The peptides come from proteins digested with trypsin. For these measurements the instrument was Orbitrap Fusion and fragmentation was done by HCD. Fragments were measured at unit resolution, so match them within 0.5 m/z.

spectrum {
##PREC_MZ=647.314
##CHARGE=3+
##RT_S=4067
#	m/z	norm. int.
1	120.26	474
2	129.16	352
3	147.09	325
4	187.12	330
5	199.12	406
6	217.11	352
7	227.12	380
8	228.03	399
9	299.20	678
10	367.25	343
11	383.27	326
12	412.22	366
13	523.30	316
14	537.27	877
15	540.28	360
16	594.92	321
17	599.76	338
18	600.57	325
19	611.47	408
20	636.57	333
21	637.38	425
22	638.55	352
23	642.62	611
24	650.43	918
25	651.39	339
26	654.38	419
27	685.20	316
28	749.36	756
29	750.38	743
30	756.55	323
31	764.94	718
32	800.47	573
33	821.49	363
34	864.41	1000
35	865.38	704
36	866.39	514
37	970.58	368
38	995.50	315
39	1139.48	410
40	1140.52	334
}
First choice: LNAIQNFGSMDVLC(+71.04)TDK
Estimated confidence: more likely than not, 70%
Next best: anything else - less likely, 30%
Peaks accounted for:
m/z 147.09: y1
m/z 537.27: y4
m/z 650.43: y5
m/z 749.36: y6
m/z 864.41: y7
m/z 995.50: y8
m/z 1139.48: y10
m/z 764.94: y13^2
m/z 821.49: y14^2
m/z 228.03: b2
m/z 299.20: b3
m/z 412.22: b4
m/z 540.28: b5
m/z 654.38: b6
m/z 120.26: immonium F
m/z 651.39: y5 iso1
m/z 865.38: y7 iso1
m/z 1140.52: y10 iso1